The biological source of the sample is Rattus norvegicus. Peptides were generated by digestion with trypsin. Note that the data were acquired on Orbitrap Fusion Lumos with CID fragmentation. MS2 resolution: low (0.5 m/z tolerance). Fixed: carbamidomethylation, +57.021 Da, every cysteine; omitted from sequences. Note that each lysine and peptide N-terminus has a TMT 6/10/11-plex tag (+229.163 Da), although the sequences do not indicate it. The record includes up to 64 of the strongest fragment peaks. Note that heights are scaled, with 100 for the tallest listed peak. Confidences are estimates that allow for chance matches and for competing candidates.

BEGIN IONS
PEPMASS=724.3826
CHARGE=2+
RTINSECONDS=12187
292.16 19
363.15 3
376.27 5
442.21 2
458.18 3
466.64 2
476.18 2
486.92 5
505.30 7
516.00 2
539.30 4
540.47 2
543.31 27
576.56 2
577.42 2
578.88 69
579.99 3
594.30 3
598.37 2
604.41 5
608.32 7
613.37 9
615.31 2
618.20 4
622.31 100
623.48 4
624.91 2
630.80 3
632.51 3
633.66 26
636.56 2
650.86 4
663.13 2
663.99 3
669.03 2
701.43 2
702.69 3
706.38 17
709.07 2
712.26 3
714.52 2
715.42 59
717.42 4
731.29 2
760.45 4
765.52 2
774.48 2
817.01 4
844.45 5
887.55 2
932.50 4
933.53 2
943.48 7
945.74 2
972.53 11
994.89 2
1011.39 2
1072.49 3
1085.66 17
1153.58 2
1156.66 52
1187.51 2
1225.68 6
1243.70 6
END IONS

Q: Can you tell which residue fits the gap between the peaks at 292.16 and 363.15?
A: The residue mass of alanine (A) is 71.04, which matches the gap of 70.99.

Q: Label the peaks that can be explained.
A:
  292.16 y2
  363.15 y3
  442.21 b2
  714.52 b5
  972.53 b7
  1085.66 b8
  1156.66 b9
  1243.70 b10
  458.18 y4-H2O
  844.45 y7-H2O
  932.50 y8-NH3
  1225.68 b10-H2O
  715.42 precursor-H2O^2+
  933.53 y8-NH3 isotope

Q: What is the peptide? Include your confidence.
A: {"LVGSQEELASW": "99%"}

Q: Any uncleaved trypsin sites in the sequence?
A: None present.

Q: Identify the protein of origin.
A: 26S proteasome non-ATPase regulatory subunit 2 (Psmd2, Q4FZT9), residues 144 to 154.

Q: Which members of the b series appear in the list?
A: b2, b5, b7, b8, b9 and b10.

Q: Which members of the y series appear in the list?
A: y2 and y3.